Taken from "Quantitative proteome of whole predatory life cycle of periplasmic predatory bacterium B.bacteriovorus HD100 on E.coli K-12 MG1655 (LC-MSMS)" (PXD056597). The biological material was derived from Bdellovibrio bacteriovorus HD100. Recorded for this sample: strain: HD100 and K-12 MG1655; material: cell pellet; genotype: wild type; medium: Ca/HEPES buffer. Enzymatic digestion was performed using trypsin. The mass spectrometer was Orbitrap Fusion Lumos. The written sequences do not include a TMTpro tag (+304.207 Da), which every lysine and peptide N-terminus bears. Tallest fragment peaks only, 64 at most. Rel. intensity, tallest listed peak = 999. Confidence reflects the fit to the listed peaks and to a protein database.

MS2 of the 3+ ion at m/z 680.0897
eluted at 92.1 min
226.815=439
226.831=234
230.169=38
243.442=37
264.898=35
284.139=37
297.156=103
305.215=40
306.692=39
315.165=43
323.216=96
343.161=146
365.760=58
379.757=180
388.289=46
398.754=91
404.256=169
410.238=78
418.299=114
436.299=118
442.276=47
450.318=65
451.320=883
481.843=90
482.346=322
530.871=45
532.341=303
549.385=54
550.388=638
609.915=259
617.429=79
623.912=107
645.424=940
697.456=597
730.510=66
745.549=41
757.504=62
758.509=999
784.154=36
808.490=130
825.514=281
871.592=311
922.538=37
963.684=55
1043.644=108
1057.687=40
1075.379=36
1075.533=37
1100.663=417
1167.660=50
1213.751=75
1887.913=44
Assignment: LNLIIGDGIQFVK [0.99]
Elemental formula: C83[13C]14H162N18[15N]4O24; Theoretical neutral mass: 2037.2483 Da; Explained intensity: 66%; Cleavages seen: 11 of 12; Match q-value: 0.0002; Source protein: S-adenosylmethionine decarboxylase proenzyme (speE, Q6MHD4)
Peak annotations:
305.215  whole tag
343.161  int(IGDG)
418.299  b1
451.320  y1
532.341  b2
550.388  y2
617.429  a3
645.424  b3
697.456  y3
730.510  a4
758.509  b4
808.490  y4-17
825.514  y4
871.592  b5
1043.644  b7
1100.663  b8
1167.660  y8
1213.751  b9